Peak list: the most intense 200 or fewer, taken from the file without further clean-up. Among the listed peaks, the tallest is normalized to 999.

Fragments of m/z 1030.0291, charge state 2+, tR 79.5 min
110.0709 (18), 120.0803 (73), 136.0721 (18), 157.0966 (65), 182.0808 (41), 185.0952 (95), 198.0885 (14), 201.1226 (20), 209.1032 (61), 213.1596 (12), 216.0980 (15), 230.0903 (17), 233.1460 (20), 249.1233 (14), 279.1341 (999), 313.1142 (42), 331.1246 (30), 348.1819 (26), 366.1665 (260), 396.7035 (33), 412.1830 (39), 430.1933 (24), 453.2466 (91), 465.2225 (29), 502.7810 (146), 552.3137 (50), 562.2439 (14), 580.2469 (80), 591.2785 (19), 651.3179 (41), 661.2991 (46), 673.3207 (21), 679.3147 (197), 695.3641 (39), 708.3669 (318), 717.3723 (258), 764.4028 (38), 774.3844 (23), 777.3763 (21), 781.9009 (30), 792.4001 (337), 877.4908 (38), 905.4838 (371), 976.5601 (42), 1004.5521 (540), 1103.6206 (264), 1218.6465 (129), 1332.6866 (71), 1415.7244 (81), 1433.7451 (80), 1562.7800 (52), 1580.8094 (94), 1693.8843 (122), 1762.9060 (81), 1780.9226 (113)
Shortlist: {"HAAGQDVILVVDNTFLSPY": 0.99}
Mods: none
Formula: C94H143N23O29
Theoretical neutral mass: 2058.0422 Da
Error: +0.7 ppm
Cleavages seen: 15 of 18
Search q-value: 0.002
Protein: Cystathionine gamma-lyase (CYS3, P31373)
Protein positions: 168-186
Taxon: Saccharomyces cerevisiae
Observed mass: 2058.044 Da
Cleavage: one end was not made by the enzyme
Order taken from the database: H1-A2, A3-Q5
Assignments: 279.1341 -> y2; 1004.5521 -> b10; 905.4838 -> b9; 792.4001 -> b8; 708.3669 -> b14-H2O++; 1103.6206 -> b11; 366.1665 -> y3; 717.3723 -> b14++; 679.3147 -> b7; 502.7810 -> b10++; 1218.6465 -> b12; 1693.8843 -> b16; 1780.9226 -> b17; 1580.8094 -> b15; 453.2466 -> b9++; 1762.9060 -> b17-H2O; 1415.7244 -> b14-H2O; 580.2469 -> b6; 1433.7451 -> b14; 120.0803 -> imm. F; 1332.6866 -> b13; 209.1032 -> b2; 552.3137 -> b11++; 661.2991 -> b7-H2O; 313.1142 -> int DNT-H2O; 976.5601 -> a10; 651.3179 -> a7; 182.0808 -> y1; 764.4028 -> a8; 877.4908 -> a9; 781.9009 -> b15-H2O++; 331.1246 -> int DNT; 465.2225 -> b5; 430.1933 -> int VDNT; 774.3844 -> b8-H2O; 201.1226 -> int LS; 110.0709 -> imm. H; 216.0980 -> int NT; 198.0885 -> int NT-H2O; 249.1233 -> int TF; 213.1596 -> int VI

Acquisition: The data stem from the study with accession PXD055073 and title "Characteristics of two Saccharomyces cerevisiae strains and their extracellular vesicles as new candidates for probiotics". Sample: Saccharomyces cerevisiae. Sample conditions: material: extracellular vesicles. Enzymatic digestion was performed using trypsin. Source instrument: Q Exactive.